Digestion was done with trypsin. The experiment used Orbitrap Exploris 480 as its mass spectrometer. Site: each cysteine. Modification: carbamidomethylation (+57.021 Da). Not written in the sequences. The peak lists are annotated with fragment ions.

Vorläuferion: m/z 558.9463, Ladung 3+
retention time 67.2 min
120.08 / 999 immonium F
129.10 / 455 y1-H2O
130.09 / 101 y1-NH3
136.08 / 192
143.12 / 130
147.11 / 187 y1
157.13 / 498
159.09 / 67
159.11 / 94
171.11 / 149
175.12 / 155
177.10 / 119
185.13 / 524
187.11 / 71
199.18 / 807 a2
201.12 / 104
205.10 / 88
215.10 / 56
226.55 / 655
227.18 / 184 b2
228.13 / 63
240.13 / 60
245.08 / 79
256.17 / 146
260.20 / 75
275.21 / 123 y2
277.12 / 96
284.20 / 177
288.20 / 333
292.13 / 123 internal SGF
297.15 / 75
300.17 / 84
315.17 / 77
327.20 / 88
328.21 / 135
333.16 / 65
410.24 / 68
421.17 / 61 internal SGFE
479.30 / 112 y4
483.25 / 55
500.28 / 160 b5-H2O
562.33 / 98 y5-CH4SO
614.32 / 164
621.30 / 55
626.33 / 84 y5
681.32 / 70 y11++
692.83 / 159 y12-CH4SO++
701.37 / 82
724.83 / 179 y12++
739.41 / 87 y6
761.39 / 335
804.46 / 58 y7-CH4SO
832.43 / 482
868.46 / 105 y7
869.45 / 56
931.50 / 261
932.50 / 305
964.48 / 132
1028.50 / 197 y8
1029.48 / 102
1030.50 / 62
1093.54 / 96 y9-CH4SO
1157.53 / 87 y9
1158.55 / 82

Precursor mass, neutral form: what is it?
1673.817 Da, where the mass equals 3 times (m/z − 1.00728).

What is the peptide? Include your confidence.
1. LLSGFECEIM[Oxidation]GFKK, probability 99%
Further peaks fit a co-eluting peptide: ALVAFNPDLR/2 at m/z 558.31, with y1 175.12, b2 185.13, b3 284.20, y2 288.20, y5 614.32, y6 761.39, y7 832.43, y8 931.50